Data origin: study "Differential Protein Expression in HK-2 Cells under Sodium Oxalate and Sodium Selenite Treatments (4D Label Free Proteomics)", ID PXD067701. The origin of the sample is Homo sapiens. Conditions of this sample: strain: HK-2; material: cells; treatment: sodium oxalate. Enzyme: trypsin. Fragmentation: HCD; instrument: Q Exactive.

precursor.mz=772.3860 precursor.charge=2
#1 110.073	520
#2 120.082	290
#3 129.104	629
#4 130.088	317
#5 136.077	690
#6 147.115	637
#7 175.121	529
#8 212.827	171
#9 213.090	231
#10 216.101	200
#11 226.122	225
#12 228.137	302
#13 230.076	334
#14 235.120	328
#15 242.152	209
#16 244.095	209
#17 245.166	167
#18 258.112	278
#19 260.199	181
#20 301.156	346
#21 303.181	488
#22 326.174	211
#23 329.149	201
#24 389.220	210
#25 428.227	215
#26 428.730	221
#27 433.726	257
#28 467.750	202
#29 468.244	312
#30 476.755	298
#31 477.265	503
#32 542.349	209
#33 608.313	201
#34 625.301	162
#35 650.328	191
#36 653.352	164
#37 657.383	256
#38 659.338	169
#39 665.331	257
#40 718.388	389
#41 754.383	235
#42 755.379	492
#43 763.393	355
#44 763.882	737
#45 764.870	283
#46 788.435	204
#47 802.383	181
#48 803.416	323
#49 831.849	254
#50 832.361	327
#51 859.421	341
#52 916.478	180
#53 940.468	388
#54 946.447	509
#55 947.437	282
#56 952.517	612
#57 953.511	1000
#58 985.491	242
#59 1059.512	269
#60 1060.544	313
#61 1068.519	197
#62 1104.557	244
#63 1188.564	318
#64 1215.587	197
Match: GGLQELSGHFENQK
Chance of being right: 90%
Elemental formula: C66H102N20O23; Calculated monoisotopic mass: 1542.7427 Da; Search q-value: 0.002; Protein's organism: Homo sapiens; Precursor neutral mass: 1542.757 Da; Residues whose order the peaks leave open: G1-L3, F10-E11, N12-Q13
Fragment matches:
#1 110.073	520 = H immonium
#2 120.082	290 = F immonium
#3 129.104	629 = y1-18
#4 130.088	317 = y1-17
#5 136.077	690 = unknown
#6 147.115	637 = y1
#7 175.121	529 = unknown
#8 212.827	171 = unknown
#9 213.090	231 = unknown
#10 216.101	200 = unknown
#11 226.122	225 = unknown
#12 228.137	302 = b3
#13 230.076	334 = unknown
#14 235.120	328 = unknown
#15 242.152	209 = unknown
#16 244.095	209 = unknown
#17 245.166	167 = unknown
#18 258.112	278 = unknown
#19 260.199	181 = unknown
#20 301.156	346 = unknown
#21 303.181	488 = unknown
#22 326.174	211 = unknown
#23 329.149	201 = unknown
#24 389.220	210 = y3
#25 428.227	215 = unknown
#26 428.730	221 = unknown
#27 433.726	257 = unknown
#28 467.750	202 = unknown
#29 468.244	312 = unknown
#30 476.755	298 = unknown
#31 477.265	503 = unknown
#32 542.349	209 = unknown
#33 608.313	201 = unknown
#34 625.301	162 = unknown
#35 650.328	191 = unknown
#36 653.352	164 = unknown
#37 657.383	256 = unknown
#38 659.338	169 = unknown
#39 665.331	257 = y5
#40 718.388	389 = unknown
#41 754.383	235 = unknown
#42 755.379	492 = unknown
#43 763.393	355 = precursor-18(2+)
#44 763.882	737 = precursor-17(2+)
#45 764.870	283 = unknown
#46 788.435	204 = unknown
#47 802.383	181 = y6
#48 803.416	323 = unknown
#49 831.849	254 = unknown
#50 832.361	327 = unknown
#51 859.421	341 = y7
#52 916.478	180 = unknown
#53 940.468	388 = unknown
#54 946.447	509 = y8
#55 947.437	282 = unknown
#56 952.517	612 = unknown
#57 953.511	1000 = unknown
#58 985.491	242 = unknown
#59 1059.512	269 = y9
#60 1060.544	313 = unknown
#61 1068.519	197 = unknown
#62 1104.557	244 = unknown
#63 1188.564	318 = y10
#64 1215.587	197 = unknown